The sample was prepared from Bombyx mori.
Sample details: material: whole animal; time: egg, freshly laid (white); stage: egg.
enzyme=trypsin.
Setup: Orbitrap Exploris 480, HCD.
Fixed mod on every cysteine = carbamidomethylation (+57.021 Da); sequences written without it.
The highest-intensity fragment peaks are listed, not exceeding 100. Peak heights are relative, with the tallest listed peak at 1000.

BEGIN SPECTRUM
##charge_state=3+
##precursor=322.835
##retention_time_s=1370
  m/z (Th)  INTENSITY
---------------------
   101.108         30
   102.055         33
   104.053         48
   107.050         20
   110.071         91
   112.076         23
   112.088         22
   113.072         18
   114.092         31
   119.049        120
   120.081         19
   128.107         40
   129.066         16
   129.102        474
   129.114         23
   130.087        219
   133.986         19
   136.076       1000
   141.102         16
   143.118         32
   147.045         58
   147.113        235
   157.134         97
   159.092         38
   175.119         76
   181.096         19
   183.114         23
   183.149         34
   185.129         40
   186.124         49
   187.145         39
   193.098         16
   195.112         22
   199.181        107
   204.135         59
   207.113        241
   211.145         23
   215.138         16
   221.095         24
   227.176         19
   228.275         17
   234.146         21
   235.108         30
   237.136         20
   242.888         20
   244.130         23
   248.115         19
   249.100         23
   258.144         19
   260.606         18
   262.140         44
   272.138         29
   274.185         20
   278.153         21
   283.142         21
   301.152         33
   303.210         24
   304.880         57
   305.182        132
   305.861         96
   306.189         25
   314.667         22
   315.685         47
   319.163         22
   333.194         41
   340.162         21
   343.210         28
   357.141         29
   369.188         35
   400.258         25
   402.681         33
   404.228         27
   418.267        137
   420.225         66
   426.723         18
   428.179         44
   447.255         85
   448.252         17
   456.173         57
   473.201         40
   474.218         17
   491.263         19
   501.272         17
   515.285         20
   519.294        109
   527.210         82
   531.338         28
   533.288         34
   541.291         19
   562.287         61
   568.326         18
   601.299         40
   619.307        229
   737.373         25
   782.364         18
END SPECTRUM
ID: LAYGDGKDK (95%)
Modifications: none
Stretches of unproven order: L1-A2, G6-K7
Annotated peaks: 136.076 imm. Y; 129.102 y1-H2O; 147.113 y1; 619.307 y6; 130.087 y1-NH3; 157.134 a2; 447.255 y4; 562.287 y5; 262.140 y2; 601.299 y6-H2O; 185.129 b2; 301.152 y6-H2O++; 101.108 imm. K; 244.130 y2-H2O; 782.364 y7